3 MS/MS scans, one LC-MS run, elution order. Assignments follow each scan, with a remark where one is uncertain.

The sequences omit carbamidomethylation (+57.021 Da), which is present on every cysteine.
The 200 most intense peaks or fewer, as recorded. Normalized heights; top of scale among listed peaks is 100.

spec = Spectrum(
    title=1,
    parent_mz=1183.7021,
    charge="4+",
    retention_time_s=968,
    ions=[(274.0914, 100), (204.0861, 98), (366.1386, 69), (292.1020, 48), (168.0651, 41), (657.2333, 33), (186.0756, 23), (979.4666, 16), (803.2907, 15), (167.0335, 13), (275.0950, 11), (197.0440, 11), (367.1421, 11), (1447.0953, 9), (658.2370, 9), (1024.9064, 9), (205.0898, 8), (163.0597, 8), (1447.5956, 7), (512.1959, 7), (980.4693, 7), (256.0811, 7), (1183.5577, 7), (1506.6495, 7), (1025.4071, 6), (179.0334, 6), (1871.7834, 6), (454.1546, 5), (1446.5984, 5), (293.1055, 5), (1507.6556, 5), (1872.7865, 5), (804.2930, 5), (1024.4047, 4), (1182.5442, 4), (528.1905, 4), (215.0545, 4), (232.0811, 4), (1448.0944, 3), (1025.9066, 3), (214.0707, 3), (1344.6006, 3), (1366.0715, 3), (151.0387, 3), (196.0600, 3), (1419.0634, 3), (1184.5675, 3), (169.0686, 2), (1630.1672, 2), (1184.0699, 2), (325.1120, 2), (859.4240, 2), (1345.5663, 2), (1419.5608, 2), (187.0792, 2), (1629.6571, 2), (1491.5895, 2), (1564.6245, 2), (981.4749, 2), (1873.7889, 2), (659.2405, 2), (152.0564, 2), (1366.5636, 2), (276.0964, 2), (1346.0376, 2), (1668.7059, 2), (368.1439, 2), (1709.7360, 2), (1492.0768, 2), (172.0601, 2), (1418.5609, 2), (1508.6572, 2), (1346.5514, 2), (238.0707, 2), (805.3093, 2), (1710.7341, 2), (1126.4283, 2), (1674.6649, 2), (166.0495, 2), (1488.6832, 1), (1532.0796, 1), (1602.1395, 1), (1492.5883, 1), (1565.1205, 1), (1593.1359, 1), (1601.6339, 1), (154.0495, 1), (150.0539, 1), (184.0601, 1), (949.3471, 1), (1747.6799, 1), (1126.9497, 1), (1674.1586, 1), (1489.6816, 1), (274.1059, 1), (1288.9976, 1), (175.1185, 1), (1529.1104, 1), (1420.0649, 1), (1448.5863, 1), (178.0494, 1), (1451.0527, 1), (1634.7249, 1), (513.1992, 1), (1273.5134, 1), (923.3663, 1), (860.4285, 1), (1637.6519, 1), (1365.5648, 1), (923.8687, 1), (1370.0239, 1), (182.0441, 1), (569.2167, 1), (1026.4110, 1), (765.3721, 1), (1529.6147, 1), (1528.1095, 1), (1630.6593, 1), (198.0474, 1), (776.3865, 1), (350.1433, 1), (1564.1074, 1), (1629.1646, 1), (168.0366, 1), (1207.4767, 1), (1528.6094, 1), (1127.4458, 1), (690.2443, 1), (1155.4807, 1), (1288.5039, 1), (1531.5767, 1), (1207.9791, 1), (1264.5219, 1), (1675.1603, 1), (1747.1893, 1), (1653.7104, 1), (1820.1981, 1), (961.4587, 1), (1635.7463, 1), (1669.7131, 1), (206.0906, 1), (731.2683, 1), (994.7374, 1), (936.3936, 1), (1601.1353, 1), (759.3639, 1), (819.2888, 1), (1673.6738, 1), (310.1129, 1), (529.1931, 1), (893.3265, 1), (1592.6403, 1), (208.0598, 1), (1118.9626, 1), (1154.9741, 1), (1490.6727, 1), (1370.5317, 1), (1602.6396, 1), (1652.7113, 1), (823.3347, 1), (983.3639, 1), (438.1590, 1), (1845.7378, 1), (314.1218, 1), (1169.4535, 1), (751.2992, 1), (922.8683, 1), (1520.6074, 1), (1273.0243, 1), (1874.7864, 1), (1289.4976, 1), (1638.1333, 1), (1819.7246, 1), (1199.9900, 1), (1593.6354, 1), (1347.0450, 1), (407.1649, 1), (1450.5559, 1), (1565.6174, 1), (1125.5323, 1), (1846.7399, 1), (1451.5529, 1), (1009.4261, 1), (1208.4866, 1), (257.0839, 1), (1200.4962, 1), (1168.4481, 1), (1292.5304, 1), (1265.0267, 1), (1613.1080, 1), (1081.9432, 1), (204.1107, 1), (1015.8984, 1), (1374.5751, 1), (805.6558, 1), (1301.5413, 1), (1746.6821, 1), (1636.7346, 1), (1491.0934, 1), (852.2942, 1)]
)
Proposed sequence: unassigned
Neutral mass: 4730.779 Da

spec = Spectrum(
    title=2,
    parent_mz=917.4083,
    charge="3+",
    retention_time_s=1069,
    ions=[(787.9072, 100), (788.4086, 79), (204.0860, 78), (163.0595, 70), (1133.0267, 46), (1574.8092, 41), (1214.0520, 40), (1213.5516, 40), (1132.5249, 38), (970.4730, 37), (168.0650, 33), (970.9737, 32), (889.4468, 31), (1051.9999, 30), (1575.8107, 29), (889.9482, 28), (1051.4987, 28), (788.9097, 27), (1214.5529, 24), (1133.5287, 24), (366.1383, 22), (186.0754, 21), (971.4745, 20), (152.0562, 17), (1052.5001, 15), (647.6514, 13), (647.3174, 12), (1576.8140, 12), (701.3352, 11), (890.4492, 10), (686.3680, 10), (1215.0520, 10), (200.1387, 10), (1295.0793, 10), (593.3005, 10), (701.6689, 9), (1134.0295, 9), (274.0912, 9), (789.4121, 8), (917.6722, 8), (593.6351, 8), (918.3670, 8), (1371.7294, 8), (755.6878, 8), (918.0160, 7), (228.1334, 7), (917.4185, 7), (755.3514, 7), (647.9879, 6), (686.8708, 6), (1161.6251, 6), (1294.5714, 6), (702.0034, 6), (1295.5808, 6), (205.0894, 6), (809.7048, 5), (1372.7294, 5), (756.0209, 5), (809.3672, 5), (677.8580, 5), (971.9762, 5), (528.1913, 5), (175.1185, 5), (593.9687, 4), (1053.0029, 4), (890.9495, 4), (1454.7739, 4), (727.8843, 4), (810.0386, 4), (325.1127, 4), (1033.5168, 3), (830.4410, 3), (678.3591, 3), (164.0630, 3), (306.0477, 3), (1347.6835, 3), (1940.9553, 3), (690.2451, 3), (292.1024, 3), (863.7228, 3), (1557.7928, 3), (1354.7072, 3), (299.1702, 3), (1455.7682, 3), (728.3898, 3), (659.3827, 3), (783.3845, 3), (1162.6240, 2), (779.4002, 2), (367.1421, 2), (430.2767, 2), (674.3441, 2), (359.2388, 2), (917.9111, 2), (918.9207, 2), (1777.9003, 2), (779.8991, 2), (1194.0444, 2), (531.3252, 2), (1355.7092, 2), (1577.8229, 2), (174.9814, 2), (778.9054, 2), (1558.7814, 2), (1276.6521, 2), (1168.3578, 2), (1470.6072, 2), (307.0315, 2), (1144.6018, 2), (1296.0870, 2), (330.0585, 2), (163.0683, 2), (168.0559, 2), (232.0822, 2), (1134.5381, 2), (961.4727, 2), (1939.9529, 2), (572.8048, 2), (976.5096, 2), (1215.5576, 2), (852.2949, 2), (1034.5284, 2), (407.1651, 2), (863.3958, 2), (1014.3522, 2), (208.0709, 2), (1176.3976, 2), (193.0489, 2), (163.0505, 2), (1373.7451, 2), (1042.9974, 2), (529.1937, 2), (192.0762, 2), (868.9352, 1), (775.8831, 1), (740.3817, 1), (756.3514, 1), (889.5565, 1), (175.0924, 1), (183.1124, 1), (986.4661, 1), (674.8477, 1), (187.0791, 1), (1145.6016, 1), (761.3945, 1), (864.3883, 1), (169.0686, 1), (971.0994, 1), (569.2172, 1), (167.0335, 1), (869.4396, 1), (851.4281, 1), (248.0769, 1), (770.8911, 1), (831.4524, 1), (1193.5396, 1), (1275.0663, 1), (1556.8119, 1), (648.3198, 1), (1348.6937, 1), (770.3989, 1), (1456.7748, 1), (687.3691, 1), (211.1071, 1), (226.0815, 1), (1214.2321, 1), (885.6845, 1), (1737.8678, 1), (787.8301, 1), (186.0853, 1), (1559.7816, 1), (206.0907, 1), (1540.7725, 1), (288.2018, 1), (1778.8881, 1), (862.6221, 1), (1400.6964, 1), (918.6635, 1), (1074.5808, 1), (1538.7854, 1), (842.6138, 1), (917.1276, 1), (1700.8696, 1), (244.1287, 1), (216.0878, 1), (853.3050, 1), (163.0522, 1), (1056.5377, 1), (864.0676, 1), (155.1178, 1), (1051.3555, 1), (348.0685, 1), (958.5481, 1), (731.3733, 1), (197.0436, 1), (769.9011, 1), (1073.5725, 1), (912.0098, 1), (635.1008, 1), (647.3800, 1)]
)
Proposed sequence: NLADKGNQTAAIR plus an N-glycan near 1378 Da; its composition is open [90%]
Neutral mass: 2749.203 Da
Peaks accounted for: y1 175.1185 | y3 359.2388 | y4 430.2767 | y5 531.3252 | y6 659.3827 | y8 830.4410 | y11 1144.6018 | y11++ 572.8048 | b2 228.1334 | b3 299.1702 | b2-NH3 211.1071 | a2 200.1387 | HexNAc-2H2O oxonium 168.0650 | HexNAc-H2O oxonium 186.0754 | HexNAc oxonium 204.0860 | HexHexNAc oxonium 366.1383 | Hex2HexNAc oxonium 528.1913 | Y2+++ 593.3005 | Y3+++ 647.3174 | Y0++ 686.3680 | Y4+++ 701.3352 | Y5+++ 755.3514 | Y1++ 787.9072 | Y2++ 889.4468 | Y3++ 970.4730 | Y4++ 1051.4987 | Y5++ 1132.5249 | Y0 1371.7294 | Y1 1574.8092 | Y2 1777.9003 | Y3 1939.9529 | int. DK 244.1287 | HexNAc-2H2O oxonium isotope 169.0686 | HexNAc-H2O oxonium isotope 187.0791 | HexNAc oxonium isotope 205.0894 | HexNAc oxonium 2nd isotope 206.0907 | HexHexNAc oxonium isotope 367.1421 | Hex2HexNAc oxonium isotope 529.1937 | Y2+++ isotope 593.6351 | Y2+++ 2nd isotope 593.9687 | Y3+++ isotope 647.6514 | Y3+++ 2nd isotope 647.9879 | Y3+++ 3rd isotope 648.3198 | Y0++ isotope 686.8708 | Y0++ 2nd isotope 687.3691 | Y4+++ isotope 701.6689 | Y4+++ 2nd isotope 702.0034 | Y5+++ isotope 755.6878 | Y5+++ 2nd isotope 756.0209 | Y5+++ 3rd isotope 756.3514 | Y1++ isotope 788.4086 | Y1++ 2nd isotope 788.9097 | Y1++ 3rd isotope 789.4121 | Y2++ isotope 889.9482 | Y2++ 2nd isotope 890.4492 | Y2++ 3rd isotope 890.9495 | Y3++ isotope 970.9737 | Y3++ 2nd isotope 971.4745 | Y3++ 3rd isotope 971.9762 | Y4++ isotope 1051.9999 | Y4++ 2nd isotope 1052.5001 | Y4++ 3rd isotope 1053.0029 | Y5++ isotope 1133.0267 | Y5++ 2nd isotope 1133.5287 | Y5++ 3rd isotope 1134.0295 | y11 isotope 1145.6016 | Y0 isotope 1372.7294 | Y1 isotope 1575.8107 | Y1 2nd isotope 1576.8140 | Y1 3rd isotope 1577.8229 | Y3 isotope 1940.9553

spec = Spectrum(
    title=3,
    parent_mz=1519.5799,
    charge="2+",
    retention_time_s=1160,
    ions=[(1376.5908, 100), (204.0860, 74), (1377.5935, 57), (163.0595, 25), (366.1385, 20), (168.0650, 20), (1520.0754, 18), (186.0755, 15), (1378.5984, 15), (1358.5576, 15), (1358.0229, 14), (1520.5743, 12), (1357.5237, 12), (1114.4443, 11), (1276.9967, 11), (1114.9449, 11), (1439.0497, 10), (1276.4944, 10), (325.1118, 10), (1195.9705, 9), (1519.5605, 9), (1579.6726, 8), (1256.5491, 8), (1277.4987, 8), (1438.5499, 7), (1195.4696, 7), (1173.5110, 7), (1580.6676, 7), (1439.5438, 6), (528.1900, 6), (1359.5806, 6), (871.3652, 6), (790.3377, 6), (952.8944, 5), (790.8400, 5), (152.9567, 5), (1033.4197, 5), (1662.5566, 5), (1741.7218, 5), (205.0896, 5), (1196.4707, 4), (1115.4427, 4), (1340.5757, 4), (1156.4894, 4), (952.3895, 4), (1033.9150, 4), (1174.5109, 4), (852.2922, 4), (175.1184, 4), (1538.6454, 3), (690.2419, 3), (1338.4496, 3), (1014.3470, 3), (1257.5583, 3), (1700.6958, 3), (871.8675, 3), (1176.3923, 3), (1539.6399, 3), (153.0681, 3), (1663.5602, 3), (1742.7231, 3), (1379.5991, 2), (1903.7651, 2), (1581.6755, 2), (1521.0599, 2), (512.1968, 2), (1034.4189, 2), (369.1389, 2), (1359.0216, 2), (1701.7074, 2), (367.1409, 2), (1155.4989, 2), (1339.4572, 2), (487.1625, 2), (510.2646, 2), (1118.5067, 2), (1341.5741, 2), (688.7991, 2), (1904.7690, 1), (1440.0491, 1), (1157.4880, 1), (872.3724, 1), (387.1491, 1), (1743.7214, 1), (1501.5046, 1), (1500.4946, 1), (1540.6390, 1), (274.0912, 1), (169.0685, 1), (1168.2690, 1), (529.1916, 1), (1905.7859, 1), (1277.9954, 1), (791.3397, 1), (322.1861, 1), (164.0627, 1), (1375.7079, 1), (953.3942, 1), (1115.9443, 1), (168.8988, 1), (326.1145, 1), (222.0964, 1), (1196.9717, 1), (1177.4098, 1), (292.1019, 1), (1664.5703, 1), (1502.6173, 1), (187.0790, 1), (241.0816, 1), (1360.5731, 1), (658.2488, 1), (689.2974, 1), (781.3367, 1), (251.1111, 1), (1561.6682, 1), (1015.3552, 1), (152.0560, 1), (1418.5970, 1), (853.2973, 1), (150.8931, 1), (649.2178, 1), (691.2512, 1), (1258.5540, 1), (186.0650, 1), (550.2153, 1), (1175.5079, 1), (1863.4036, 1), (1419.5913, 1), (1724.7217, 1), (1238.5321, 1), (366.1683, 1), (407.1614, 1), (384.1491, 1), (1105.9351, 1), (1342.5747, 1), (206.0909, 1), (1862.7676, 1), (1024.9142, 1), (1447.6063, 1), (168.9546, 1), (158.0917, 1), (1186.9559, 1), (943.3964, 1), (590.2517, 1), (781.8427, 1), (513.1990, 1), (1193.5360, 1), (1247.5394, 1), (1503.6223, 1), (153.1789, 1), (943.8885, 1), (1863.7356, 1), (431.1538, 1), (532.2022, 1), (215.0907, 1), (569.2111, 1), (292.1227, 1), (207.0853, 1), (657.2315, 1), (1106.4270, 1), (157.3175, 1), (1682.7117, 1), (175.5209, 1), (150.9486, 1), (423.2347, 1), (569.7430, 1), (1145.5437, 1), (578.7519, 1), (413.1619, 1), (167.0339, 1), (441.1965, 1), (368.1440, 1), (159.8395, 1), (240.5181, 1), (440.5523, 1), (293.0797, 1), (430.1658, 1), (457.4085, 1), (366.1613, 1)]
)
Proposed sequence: EEQYNSTFR, glycosylated (about 1865 Da of glycan, composition uncertain) [90%]
Neutral mass: 3037.145 Da
Peaks accounted for: y1 175.1184 | y2 322.1861 | y4 510.2646 | b3 387.1491 | b3-H2O 369.1389 | HexNAc-2H2O oxonium 168.0650 | HexNAc-H2O oxonium 186.0755 | HexNAc oxonium 204.0860 | HexHexNAc oxonium 366.1385 | Hex2HexNAc oxonium 528.1900 | Y1++ 688.7991 | Y2++ 790.3377 | Y3++ 871.3652 | Y4++ 952.3895 | Y5++ 1033.4197 | Y0 1173.5110 | Y1 1376.5908 | Y2 1579.6726 | Y3 1741.7218 | Y4 1903.7651 | HexNAc-2H2O oxonium isotope 169.0685 | HexNAc-H2O oxonium isotope 187.0790 | HexNAc oxonium isotope 205.0896 | HexNAc oxonium 2nd isotope 206.0909 | HexHexNAc oxonium isotope 367.1409 | HexHexNAc oxonium 2nd isotope 368.1440 | Hex2HexNAc oxonium isotope 529.1916 | Y1++ isotope 689.2974 | Y2++ isotope 790.8400 | Y2++ 2nd isotope 791.3397 | Y3++ isotope 871.8675 | Y3++ 2nd isotope 872.3724 | Y4++ isotope 952.8944 | Y4++ 2nd isotope 953.3942 | Y5++ isotope 1033.9150 | Y5++ 2nd isotope 1034.4189 | Y0 isotope 1174.5109 | Y0 2nd isotope 1175.5079 | Y1 isotope 1377.5935 | Y1 2nd isotope 1378.5984 | Y1 3rd isotope 1379.5991 | Y2 isotope 1580.6676 | Y2 2nd isotope 1581.6755 | Y3 isotope 1742.7231 | Y3 2nd isotope 1743.7214 | Y4 isotope 1904.7690 | Y4 2nd isotope 1905.7859

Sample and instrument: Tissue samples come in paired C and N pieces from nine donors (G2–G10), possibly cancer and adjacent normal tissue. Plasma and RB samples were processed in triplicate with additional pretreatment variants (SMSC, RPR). The proteins underwent trypsin digestion. Method used for fragmentation: HCD.